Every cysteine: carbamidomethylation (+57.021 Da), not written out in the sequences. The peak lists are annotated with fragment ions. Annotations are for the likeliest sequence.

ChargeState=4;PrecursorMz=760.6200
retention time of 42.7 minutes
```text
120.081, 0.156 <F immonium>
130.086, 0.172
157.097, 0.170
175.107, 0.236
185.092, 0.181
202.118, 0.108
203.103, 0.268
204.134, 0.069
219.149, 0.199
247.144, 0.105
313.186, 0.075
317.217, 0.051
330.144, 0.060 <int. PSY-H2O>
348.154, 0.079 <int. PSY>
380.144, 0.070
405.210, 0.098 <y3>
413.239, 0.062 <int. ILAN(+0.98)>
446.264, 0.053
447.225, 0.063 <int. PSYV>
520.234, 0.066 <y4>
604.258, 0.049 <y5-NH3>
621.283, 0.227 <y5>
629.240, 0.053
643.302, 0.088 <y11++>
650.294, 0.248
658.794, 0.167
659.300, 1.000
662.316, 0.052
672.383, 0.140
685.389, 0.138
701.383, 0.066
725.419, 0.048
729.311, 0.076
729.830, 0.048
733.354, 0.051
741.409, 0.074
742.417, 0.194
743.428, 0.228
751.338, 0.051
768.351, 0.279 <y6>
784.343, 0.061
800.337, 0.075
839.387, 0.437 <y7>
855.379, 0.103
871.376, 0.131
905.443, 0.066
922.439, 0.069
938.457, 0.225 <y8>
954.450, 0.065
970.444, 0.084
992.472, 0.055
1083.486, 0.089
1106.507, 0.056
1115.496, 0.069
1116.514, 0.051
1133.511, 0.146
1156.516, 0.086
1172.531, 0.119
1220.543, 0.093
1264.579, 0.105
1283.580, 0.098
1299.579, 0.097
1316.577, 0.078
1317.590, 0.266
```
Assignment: QGRVEILAN(+0.98)DQGNRTTPSYVAFTDTER
Match confidence: 25%
Lower-ranked matches: QGRVEILANDQGN(+0.98)RTTPSYVAFTDTER, 25%; Q(+0.98)GRVEILANDQGNRTTPSYVAFTDTER, 15%; QGRVEILANDQ(+0.98)GNRTTPSYVAFTDTER, 15%
Same sequence; the site is what is uncertain.
Neutral mass: 3038.451 Da

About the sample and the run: Sample origin: Homo sapiens. Ion dissociation was performed by HCD.